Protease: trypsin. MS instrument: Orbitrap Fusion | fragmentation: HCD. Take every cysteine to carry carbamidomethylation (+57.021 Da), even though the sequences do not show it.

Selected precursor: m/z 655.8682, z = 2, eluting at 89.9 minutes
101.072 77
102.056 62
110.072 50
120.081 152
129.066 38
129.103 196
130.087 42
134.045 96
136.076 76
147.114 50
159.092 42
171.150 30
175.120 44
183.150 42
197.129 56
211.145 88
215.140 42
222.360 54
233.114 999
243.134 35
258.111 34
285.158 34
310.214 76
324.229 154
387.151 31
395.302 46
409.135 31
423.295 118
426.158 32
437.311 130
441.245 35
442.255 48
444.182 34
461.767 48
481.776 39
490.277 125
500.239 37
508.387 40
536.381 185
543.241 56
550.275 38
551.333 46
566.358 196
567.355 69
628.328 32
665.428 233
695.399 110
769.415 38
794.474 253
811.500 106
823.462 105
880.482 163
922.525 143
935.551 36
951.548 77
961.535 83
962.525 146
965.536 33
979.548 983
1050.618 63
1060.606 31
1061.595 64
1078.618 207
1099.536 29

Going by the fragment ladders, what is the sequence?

A neutral mass of 1309.722 Da follows from the precursor at m/z 655.8682 with charge 2+.

b ions read from the N-terminal end; the starting point is a proton (1.007):
b2 197.129: +196.122 = a gap consistent with P + V
b3 310.214: +113.085 = L/I
b4 423.295: +113.081 = L/I
b5 536.381: +113.086 = L/I
b6 665.428: +129.047 = E
b7 794.474: +129.046 = E
b8 922.525: +128.051 = Q
b9 979.548: +57.023 = G
b10 1078.618: +99.070 = V
Remaining mass between the last b ion and MH+ - H2O: 214.10 = a gap consistent with D + V

Sequence with mass gaps: <gap 196.122>LLLEEQGV<gap 214.10>. Each L may be isoleucine.

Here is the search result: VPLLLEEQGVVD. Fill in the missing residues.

The gap of 196.122 is VP, calculated 196.121.
The gap of 214.10 is VD, calculated 214.095.
The whole peptide comes to 1309.713 Da, against 1309.722 measured.

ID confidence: good
Fragment matches:
- 233.114: y2
- 979.548: b9
- 794.474: b7
- 665.428: b6
- 1078.618: b10
- 566.358: int. PLLLE
- 536.381: b5
- 324.229: int. PLL
- 962.525: b9-NH3
- 922.525: b8
- 437.311: int. PLLL
- 423.295: b4
- 695.399: int. PLLLEE
- 134.045: y1
- 211.145: int. PL
- 961.535: b9-H2O
- 101.072: imm(Q)
- 951.548: a9
- 310.214: b3
- 1061.595: b10-NH3
- 1050.618: a10
- 102.056: imm(E)
- 197.129: b2
- 395.302: a4
- 215.140: int. LE-CO
- 183.150: int. PL-CO
- 508.387: a5
- 500.239: y5-NH3
- 243.134: int. LE
- 258.111: int. EQ
- 285.158: int. QGV
- 1060.606: b10-H2O
- 387.151: int. EEQ